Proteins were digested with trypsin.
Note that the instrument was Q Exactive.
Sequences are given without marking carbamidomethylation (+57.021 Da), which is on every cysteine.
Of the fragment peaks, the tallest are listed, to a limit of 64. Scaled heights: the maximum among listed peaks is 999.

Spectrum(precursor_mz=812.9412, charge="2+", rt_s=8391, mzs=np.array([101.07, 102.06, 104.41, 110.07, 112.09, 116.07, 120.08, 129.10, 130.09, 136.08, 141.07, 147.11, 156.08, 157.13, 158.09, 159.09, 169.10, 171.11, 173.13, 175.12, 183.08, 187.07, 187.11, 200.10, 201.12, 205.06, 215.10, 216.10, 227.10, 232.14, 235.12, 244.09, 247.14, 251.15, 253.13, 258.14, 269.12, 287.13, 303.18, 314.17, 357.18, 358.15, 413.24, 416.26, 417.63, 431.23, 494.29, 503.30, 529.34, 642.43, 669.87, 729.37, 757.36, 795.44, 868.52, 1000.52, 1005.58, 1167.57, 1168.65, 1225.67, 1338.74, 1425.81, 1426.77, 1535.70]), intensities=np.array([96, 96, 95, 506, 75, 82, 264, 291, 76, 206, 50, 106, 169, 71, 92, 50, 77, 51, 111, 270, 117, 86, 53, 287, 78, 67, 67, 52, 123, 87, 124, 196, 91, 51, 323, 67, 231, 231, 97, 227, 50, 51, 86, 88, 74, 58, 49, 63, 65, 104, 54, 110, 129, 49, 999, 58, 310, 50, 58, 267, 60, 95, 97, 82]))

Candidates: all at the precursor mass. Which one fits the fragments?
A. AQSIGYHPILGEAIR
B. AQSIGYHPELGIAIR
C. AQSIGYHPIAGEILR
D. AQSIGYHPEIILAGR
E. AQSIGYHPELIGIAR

D = AQSIGYHPEIILAGR. Matched b and y ion counts: 12 for A, 14 for B, 12 for C, 17 for D and 15 for E.

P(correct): 0.99
Marked peaks:
m/z 175.12: y(1)
m/z 232.14: y(2)
m/z 303.18: y(3)
m/z 416.26: y(4)
m/z 529.34: y(5)
m/z 642.43: y(6)
m/z 868.52: y(8)
m/z 1005.58: y(9)
m/z 503.30: y(9)++
m/z 1168.65: y(10)
m/z 1225.67: y(11)
m/z 1338.74: y(12)
m/z 669.87: y(12)++
m/z 1425.81: y(13)
m/z 200.10: b(2)
m/z 287.13: b(3)
m/z 757.36: b(7)
m/z 158.09: y(1)-NH3
m/z 494.29: y(9)-H2O++
m/z 183.08: b(2)-NH3
m/z 269.12: b(3)-H2O
m/z 729.37: a(7)
m/z 171.11: internal IG
m/z 173.13: internal SI-CO
m/z 201.12: internal SI
m/z 216.10: internal QS
m/z 227.10: internal PE
m/z 235.12: internal HP
m/z 258.14: internal SIG
m/z 358.15: internal GYH
m/z 101.07: Imm-Q
m/z 102.06: Imm-E
m/z 110.07: Imm-H
m/z 112.09: Imm-R-NH3
m/z 136.08: Imm-Y